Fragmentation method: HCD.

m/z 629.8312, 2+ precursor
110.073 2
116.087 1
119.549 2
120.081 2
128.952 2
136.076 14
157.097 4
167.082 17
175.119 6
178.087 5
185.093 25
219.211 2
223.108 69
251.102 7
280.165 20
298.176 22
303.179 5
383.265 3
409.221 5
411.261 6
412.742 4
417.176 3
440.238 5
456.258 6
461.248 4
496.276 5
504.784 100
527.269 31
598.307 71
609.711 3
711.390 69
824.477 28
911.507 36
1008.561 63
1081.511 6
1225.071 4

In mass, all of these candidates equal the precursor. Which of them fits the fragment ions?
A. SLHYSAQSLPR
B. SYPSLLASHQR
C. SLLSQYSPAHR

Choice B (SYPSLLASHQR). b and y ions with a match: 2 for A, 13 for B and 1 for C.

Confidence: 99%
Ion assignments:
| m/z | ion |
|---|---|
| 175.119 | y1 |
| 303.179 | y2 |
| 440.238 | y3 |
| 527.269 | y4 |
| 598.307 | y5 |
| 711.390 | y6 |
| 824.477 | y7 |
| 412.742 | y7(2+) |
| 911.507 | y8 |
| 456.258 | y8(2+) |
| 1008.561 | y9 |
| 504.784 | y9(2+) |
| 251.102 | b2 |
| 496.276 | y9-NH3(2+) |
| 417.176 | b4-H2O |
| 223.108 | a2 |
| 157.097 | int PS-CO |
| 167.082 | int PS-H2O |
| 185.093 | int PS |
| 280.165 | int PSL-H2O |
| 298.176 | int PSL |
| 409.221 | int LASH |
| 411.261 | int PSLL |
| 110.073 | immonium H |
| 136.076 | immonium Y |